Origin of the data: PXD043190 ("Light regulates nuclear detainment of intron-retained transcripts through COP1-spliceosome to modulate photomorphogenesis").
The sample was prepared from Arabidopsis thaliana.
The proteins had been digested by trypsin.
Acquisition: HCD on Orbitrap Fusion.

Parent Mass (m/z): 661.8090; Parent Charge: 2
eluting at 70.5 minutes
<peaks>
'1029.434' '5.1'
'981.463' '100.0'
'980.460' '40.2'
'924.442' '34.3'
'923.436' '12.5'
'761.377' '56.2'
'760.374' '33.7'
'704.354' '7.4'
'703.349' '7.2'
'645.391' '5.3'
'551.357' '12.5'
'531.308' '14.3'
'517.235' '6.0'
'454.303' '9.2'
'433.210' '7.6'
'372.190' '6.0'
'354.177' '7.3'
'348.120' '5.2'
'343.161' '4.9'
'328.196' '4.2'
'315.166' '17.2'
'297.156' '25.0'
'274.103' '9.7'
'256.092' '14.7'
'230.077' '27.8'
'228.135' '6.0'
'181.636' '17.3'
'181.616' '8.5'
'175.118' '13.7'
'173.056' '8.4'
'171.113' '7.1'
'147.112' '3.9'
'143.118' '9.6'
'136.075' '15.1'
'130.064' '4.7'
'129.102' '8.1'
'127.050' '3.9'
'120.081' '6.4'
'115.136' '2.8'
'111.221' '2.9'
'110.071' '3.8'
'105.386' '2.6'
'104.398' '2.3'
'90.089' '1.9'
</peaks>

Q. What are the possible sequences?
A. GDGLGYGGDWAVR
ID confidence: confident, 99%

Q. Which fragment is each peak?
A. 136.075 [imm Y]; 173.056 [b2+]; 175.118 [y1+]; 228.135 [internal GLG]; 230.077 [b3+]; 315.166 [a4+]; 328.196 [y3-NH3+]; 343.161 [b4+]; 531.308 [y4+]; 703.349 [y6+]; 760.374 [y7+]; 923.436 [y8+]; 980.460 [y9+]

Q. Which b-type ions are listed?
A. b2, b3 and b4.

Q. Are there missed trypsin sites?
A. The peptide contains none.

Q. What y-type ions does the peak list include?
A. y1, y4, y6, y7, y8 and y9.